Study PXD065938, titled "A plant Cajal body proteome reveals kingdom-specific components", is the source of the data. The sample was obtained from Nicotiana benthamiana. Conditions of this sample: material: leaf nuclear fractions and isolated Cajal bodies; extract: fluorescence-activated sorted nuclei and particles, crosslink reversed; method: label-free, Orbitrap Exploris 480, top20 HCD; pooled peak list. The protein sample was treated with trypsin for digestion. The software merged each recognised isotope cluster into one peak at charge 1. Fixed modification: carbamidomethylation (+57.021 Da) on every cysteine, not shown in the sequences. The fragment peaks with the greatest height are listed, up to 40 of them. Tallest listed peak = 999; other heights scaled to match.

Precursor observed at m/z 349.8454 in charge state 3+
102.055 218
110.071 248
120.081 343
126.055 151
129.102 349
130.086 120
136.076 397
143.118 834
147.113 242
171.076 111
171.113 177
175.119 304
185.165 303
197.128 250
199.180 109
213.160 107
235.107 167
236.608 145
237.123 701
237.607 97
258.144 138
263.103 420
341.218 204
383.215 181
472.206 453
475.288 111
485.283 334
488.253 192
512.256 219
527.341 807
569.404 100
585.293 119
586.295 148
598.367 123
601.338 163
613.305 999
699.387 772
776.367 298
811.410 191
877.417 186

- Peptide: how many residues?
  Length: 9 residues.

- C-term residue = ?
  R, that is, arginine.

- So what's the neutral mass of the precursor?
  Mass (neutral) 1046.514 Da, computed as (m/z − 1.00728) × 3.

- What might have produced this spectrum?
  AVTYTEHAR
Certainty: confident, 99%

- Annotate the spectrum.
  y1 = 175.12 | y3 = 383.22 | y4 = 512.26 | y5 = 613.31 | y6 = 776.37 | y7 = 877.42 | b2 = 171.11 | a2 = 143.12 | imm E = 102.06 | imm H = 110.07 | imm Y = 136.08